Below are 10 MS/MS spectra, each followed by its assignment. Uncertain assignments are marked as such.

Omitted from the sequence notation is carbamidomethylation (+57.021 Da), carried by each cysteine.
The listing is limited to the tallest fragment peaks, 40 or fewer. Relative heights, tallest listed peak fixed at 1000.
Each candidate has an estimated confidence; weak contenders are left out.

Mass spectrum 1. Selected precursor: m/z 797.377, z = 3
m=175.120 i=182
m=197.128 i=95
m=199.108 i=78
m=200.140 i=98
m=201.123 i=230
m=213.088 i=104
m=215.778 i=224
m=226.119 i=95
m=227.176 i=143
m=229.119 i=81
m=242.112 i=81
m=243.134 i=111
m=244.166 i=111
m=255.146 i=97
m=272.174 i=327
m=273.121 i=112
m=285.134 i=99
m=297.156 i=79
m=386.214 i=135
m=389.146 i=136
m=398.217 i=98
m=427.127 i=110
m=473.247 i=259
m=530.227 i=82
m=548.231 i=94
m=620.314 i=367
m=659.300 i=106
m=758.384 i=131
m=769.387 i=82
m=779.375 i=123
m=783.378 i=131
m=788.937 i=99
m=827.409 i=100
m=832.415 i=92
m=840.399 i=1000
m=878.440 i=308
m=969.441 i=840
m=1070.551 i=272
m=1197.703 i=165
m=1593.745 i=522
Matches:
#1 SGQSADIVLGFDDIEGYFSNPR at M+3 | 90%
Formula: C105H155N27O37
Matched intensity: 52%
Bonds covered: 10 of 21
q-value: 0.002
Taxon: Danio rerio
What each peak is: y1 (175.12); int. DI-CO (201.12); int. DI (229.12); int. IE (243.13); y2-NH3 (255.15); y2 (272.17); b3 (273.12); y3 (386.21); y4 (473.25); y5 (620.31); b7 (659.30); y6 (783.38); y7 (840.40); y8 (969.44)

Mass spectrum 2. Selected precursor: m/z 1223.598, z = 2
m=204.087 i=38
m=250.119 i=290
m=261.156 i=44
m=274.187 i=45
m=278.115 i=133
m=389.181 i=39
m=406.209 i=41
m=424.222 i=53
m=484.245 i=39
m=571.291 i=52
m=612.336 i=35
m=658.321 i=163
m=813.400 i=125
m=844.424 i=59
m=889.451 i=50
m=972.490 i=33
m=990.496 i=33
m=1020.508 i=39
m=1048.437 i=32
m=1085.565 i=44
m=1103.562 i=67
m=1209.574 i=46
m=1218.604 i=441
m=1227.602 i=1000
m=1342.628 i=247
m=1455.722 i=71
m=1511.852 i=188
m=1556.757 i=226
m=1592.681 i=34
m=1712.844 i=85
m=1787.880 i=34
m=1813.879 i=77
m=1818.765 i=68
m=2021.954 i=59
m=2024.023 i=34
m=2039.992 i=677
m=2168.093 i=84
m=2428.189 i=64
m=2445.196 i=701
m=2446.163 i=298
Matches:
#1 NYKPETGVTIDPSAQSVSFYNK at M+1 | 99%
Formula: C109H165N27O37
Matched intensity: 84%
Bonds covered: 14 of 21
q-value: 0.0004
Taxon: Danio rerio
What each peak is: a2 (250.12); y2 (261.16); b2 (278.12); b3-NH3 (389.18); b3 (406.21); y3 (424.22); int. PETGV (484.25); y4 (571.29); y5 (658.32); y7 (844.42); b8 (889.45); y8 (972.49); b9 (990.50); y19²⁺ (1020.51); b10-H2O (1085.57); b10 (1103.56); y11-H2O (1209.57); b11 (1218.60); y11 (1227.60); y12 (1342.63); y13 (1455.72); y14 (1556.76); y16 (1712.84); b17 (1787.88); y17 (1813.88); b19 (2021.95); y19 (2039.99); y20 (2168.09); prec (2445.20)

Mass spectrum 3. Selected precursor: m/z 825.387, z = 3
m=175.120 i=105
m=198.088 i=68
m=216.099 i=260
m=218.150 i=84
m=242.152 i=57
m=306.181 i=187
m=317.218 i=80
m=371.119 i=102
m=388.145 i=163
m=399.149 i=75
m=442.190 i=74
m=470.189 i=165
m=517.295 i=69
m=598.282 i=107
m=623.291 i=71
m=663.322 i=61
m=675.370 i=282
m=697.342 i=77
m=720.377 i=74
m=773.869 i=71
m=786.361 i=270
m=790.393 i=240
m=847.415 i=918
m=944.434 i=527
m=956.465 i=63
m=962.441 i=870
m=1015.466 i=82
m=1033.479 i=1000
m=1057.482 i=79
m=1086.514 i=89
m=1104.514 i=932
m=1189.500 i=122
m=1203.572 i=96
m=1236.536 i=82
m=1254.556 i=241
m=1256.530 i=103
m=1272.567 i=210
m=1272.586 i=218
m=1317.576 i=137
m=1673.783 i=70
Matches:
#1 TNGDVSTKPDGEAVAADGNGTAEVAK | 90%
Formula: C100H164N30O43
Matched intensity: 33%
Bonds covered: 8 of 25
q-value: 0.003
Taxon: Danio rerio
What each peak is: b2-H2O (198.09); b2 (216.10); y2 (218.15); int. AVA (242.15); y3 (317.22); b4-NH3 (371.12); b4 (388.15); int. PDGE (399.15); b5-NH3 (470.19); y5 (517.30); y7 (675.37); b8-NH3 (786.36); y10-NH3 (944.43); b10 (1015.47); y12-NH3 (1086.51); b13-H2O (1254.56); b13 (1272.57)

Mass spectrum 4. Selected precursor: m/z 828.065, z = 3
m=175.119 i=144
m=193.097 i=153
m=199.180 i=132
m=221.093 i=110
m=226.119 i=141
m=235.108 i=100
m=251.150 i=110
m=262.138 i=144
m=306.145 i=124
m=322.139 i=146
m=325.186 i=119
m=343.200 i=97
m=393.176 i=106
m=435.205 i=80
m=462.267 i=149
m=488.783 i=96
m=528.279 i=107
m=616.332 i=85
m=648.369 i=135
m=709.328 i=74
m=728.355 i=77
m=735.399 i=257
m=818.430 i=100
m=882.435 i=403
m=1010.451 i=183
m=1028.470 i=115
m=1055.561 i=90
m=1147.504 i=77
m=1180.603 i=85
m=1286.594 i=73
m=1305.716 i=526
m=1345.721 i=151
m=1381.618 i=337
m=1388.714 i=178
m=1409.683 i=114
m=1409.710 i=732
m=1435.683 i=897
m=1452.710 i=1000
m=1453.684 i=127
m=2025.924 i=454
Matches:
#1 GYTSQSAYAVPAGSTRM[Oxidation]SSVTSVR at M+3 | 75%
#2 GYTSQSAYAVP[Oxidation]AGSTRMSSVTSVR at M+3 | 10%
#3 something unlisted | 15%
The fragments leave the site open.
Taxon: Danio rerio
What each peak is (top candidate): y1 (175.12); a2 (193.10); b2 (221.09); int. PAG (226.12); int. AYA (306.15); b3 (322.14); int. VPAG (325.19); int. SAYA (393.18); y4 (462.27); y6 (648.37); y7 (735.40); y8 (882.44); b10-H2O (1010.45); b10 (1028.47)

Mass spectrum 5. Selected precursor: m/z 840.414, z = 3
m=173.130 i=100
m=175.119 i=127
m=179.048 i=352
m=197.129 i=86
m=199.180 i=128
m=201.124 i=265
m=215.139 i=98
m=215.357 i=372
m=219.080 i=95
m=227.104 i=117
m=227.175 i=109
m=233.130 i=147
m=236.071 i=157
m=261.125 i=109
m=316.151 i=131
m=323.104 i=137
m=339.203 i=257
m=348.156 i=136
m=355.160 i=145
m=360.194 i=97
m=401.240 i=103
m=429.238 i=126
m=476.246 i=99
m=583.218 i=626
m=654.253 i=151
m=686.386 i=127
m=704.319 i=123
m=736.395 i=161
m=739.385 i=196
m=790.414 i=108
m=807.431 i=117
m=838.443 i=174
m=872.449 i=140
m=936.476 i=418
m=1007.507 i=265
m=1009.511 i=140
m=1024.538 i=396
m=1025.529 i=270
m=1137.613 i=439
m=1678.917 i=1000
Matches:
#1 M[Oxidation]ASAIFYNPEQQLAEAFINQSK at M+3 | 80%
#2 MASAIFYNP[Oxidation]EQQLAEAFINQSK at M+3 | 5%
The fragments leave the site open.
Taxon: Danio rerio
What each peak is (top candidate): b2 (219.08); y6-NH3²⁺ (360.19); y4 (476.25); y6 (736.40); y7-NH3 (790.41); y7 (807.43); y8 (936.48); y9 (1007.51)

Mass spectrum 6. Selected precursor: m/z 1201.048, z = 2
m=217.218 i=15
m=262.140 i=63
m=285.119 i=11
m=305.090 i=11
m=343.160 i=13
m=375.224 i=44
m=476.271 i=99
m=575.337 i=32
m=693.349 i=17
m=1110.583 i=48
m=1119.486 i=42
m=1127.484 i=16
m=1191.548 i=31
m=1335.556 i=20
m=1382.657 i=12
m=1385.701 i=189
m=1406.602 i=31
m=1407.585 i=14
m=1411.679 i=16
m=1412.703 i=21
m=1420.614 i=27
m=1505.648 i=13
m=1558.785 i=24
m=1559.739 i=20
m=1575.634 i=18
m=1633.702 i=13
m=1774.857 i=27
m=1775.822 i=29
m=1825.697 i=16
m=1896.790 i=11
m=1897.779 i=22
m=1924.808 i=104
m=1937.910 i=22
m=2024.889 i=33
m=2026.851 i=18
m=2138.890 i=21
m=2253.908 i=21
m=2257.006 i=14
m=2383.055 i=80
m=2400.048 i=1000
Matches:
#1 GSCASYSEFSVDRESYVTLDK at M+1 | 90%
Formula: C102H154N26O39S
Matched intensity: 26%
Bonds covered: 11 of 20
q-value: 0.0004
Taxon: Danio rerio
What each peak is: y2 (262.14); b3 (305.09); y3 (375.22); y4 (476.27); y5 (575.34); y9 (1110.58); y19-H2O²⁺ (1119.49); b20²⁺ (1127.48); prec-H2O²⁺ (1191.55); y13 (1558.79); b14 (1575.63); y15 (1774.86); b17 (1924.81); y16 (1937.91)

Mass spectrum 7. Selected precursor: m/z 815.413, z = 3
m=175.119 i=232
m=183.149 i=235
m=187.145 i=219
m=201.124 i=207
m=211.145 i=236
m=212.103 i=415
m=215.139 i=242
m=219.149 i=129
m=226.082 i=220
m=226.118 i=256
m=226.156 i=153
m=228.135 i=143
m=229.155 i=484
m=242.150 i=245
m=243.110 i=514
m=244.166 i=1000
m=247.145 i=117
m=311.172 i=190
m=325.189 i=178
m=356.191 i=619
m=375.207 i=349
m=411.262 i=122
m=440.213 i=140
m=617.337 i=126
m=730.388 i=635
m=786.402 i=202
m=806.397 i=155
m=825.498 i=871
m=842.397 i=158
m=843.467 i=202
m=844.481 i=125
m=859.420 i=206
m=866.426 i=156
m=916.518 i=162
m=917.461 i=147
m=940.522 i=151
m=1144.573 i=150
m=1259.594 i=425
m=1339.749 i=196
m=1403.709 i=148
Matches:
#1 NQLLDQFPNIDDWLNQIMPK at M+2 | 85%
#2 something unlisted | 15%
Formula: C110H168N28O33S
Matched intensity: 51%
Bonds covered: 9 of 19
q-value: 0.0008
Taxon: Danio rerio
What each peak is: int. PN (212.10); b2-NH3 (226.08); y2-H2O (226.16); int. NI (228.14); int. QL (242.15); b2 (243.11); y2 (244.17); b3 (356.19); y3 (375.21); int. PNID (440.21); y6 (730.39); b7-NH3 (842.40); y7 (843.47); b7 (859.42); y9 (1144.57); y10 (1259.59)

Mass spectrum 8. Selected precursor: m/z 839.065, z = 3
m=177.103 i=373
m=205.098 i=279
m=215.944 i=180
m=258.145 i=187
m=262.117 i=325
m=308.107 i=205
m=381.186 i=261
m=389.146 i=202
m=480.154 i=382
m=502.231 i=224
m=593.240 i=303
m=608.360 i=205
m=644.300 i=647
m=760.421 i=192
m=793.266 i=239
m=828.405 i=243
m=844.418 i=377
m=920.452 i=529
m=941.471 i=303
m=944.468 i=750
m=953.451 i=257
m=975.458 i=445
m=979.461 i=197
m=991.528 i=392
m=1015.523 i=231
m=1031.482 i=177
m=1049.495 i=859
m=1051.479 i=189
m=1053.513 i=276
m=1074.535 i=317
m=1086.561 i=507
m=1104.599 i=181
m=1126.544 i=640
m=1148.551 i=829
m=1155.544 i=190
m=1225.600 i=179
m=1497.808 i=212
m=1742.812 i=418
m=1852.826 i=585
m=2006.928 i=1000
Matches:
#1 GFGFVTYSSVDEVNASMDARPHK at M+1 | 99%
Formula: C110H164N30O36S
Matched intensity: 32%
Bonds covered: 11 of 22
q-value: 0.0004
Taxon: Danio rerio
What each peak is: a2 (177.10); b2 (205.10); b3 (262.12); y5 (608.36); y15²⁺ (828.41); y8 (941.47); y17²⁺ (953.45); y19²⁺ (1053.51); y10 (1126.54); y21²⁺ (1155.54); y11 (1225.60); y16 (1742.81); y18 (2006.93)

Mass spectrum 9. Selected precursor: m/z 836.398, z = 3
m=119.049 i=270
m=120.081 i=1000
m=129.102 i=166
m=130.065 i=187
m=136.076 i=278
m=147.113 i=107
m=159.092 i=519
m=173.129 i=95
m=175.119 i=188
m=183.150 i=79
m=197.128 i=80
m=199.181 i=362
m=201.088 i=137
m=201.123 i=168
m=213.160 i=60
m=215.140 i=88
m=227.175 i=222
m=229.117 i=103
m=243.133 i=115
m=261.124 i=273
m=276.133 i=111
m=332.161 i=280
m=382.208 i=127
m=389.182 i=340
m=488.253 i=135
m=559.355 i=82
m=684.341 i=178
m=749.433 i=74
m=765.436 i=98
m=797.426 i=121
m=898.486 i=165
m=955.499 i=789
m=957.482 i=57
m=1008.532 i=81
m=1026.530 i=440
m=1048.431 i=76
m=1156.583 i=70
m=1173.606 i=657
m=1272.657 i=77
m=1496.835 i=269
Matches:
#1 GGAPVCFAQCWVFAGTLNTFFR at M+1 | 90%
Formula: C116H164N30O29S2
Matched intensity: 55%
Bonds covered: 10 of 21
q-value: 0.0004
Taxon: Danio rerio
What each peak is: imm. F (120.08); imm. W (159.09); y1 (175.12); int. PV (197.13); int. TL (215.14); int. FAG (276.13); b5 (382.21); y5 (684.34); y6 (797.43); y7 (898.49); y8 (955.50); y9-H2O (1008.53); y9 (1026.53); b10 (1048.43); y10-NH3 (1156.58); y10 (1173.61); y11 (1272.66)

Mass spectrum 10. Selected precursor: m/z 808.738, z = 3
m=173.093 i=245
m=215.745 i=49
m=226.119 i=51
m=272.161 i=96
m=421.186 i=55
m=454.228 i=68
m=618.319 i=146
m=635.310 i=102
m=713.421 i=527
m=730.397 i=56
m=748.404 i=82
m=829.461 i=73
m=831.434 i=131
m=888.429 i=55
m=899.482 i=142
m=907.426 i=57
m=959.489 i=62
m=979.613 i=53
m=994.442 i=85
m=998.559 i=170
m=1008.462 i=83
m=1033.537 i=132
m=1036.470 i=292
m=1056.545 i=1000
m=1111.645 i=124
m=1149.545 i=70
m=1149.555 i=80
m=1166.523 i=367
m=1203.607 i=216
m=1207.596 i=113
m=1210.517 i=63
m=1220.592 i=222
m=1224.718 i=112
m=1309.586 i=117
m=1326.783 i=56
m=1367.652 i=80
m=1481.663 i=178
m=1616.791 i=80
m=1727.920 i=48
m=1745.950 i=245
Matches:
#1 GQNHLEEVELAFPQNVIEGSGR at M+1 | 90%
Formula: C104H163N31O36
Matched intensity: 38%
Bonds covered: 8 of 21
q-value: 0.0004
Taxon: Danio rerio
What each peak is: y6 (618.32); y8 (831.43); b8 (907.43); y9 (959.49); b9 (1036.47); y10 (1056.55); b10 (1149.56); y11 (1203.61); b11 (1220.59); b12 (1367.65)

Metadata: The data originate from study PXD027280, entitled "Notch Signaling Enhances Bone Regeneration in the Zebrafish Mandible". Source species: Danio rerio. Protease used: trypsin. Instrument used: Q Exactive HF. Peaks come from MaxQuant's processed lists, in which most multiply charged fragments are given as 1+.